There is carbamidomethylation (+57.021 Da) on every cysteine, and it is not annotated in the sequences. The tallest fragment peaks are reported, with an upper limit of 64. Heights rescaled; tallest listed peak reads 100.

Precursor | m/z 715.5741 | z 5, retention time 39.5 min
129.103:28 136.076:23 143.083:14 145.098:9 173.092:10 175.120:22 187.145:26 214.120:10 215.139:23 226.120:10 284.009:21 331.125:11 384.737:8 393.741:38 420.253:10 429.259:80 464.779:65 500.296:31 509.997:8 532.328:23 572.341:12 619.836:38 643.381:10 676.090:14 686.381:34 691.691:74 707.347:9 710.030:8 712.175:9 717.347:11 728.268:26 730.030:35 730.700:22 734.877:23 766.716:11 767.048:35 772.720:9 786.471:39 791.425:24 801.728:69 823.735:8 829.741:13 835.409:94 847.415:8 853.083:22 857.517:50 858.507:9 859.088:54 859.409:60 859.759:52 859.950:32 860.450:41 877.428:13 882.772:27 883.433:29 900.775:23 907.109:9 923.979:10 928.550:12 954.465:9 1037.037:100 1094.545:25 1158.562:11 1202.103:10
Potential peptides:
- TIKVTTAAAAAATSQDPEQHLTELREPAPGTNQR: 0.90
Modifications: none
Formula: C150H249N47O54
Precursor mass error: +4.4 ppm
Share of listed intensity explained: 68%
Source protein: COP9 signalosome complex subunit 7a (COPS7A, Q9UBW8)
Position in protein: 219-252
Species: Homo sapiens
Neutral mass: 3572.834 Da
Assigned peaks: y1 at 175.120; y11++ at 619.836; y13++ at 734.877; y14++ at 791.425; y15++ at 859.950; y16++ at 923.979; y18++ at 1037.037; y18+++ at 691.691; y19++ at 1094.545; y19+++ at 730.030; y20++ at 1158.562; y20+++ at 772.720; y21++ at 1202.103; y21+++ at 801.728; y22+++ at 835.409; y23+++ at 859.088; y24+++ at 882.772; b2 at 215.139; b8 at 786.471; b8++ at 393.741; b9 at 857.517; b9++ at 429.259; b10 at 928.550; b10++ at 464.779; b11++ at 500.296; b8-H2O++ at 384.737; b9-H2O++ at 420.253; a2 at 187.145; precursor-NH3^5 at 712.175; int AA at 143.083; int TA-CO at 145.098; int TA at 173.092; int AAA at 214.120; int APG at 226.120; int SQD at 331.125; y15++ isotope at 860.450

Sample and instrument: The sample derives from Homo sapiens. Protease: trypsin. Tandem mass spectra were obtained by HCD.